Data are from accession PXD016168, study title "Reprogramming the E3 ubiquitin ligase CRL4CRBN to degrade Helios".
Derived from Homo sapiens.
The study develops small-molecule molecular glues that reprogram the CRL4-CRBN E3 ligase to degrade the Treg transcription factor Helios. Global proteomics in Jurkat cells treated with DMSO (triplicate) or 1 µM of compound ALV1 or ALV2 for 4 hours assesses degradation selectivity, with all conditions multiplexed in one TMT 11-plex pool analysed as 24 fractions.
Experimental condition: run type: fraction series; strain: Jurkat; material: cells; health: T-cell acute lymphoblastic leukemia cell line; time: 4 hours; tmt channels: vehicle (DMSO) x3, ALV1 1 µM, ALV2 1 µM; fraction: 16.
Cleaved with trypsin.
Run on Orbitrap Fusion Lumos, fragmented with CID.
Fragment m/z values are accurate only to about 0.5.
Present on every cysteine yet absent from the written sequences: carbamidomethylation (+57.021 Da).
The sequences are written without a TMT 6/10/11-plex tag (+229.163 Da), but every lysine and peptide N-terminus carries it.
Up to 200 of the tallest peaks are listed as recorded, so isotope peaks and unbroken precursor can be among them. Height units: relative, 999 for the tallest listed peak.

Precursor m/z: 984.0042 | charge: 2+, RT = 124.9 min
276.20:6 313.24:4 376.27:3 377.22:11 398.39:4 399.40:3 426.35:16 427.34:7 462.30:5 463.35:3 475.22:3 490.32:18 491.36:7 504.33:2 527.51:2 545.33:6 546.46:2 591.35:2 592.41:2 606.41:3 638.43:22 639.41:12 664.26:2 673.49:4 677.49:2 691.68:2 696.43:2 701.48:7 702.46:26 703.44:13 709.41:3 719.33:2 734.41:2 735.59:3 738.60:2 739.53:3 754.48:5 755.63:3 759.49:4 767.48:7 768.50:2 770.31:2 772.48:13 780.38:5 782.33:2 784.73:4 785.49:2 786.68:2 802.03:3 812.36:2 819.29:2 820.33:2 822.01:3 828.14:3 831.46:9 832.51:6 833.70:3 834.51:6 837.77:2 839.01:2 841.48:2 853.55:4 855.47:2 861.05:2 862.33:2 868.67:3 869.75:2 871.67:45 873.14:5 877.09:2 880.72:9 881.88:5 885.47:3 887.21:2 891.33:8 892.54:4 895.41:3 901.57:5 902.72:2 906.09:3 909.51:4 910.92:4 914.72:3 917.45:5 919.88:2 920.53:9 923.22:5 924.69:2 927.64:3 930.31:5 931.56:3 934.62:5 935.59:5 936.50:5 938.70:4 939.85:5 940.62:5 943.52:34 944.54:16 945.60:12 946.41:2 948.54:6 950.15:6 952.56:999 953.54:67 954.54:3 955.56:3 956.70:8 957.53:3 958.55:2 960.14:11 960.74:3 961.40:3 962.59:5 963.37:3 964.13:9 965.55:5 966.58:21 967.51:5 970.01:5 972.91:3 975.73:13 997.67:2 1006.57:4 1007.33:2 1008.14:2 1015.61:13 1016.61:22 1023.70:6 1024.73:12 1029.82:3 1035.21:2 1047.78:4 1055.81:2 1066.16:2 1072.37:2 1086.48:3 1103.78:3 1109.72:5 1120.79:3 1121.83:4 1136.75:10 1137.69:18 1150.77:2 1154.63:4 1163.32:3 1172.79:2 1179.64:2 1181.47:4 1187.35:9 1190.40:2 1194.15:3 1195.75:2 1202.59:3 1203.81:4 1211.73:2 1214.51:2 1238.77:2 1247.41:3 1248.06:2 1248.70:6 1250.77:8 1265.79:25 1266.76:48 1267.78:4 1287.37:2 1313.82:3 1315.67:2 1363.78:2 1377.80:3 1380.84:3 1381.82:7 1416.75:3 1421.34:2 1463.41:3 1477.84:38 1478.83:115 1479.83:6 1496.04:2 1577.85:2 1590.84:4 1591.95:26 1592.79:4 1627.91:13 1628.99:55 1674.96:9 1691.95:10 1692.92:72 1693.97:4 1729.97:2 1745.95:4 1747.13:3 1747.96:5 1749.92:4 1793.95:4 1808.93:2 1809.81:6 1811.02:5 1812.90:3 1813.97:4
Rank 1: M[+15.9949]IPDELAPTYSLDTR
Conf.: 0.90
Other possibilities: nothing close
PTMs: oxidation on M1 | Molecular formula: C83[13C]4H140N19[15N]O29S | From protein: Echinoderm microtubule-associated protein-like 2 (EML2, O95834) | Position in protein: 33-47 | Observed mass: 1965.994 Da | Termini: one end was not made by the enzyme
Peak identities: 702.46 b4, 703.44 b4 isotope, 952.56 y8, 953.54 y8 isotope, 1265.79 y11, 1477.84 y13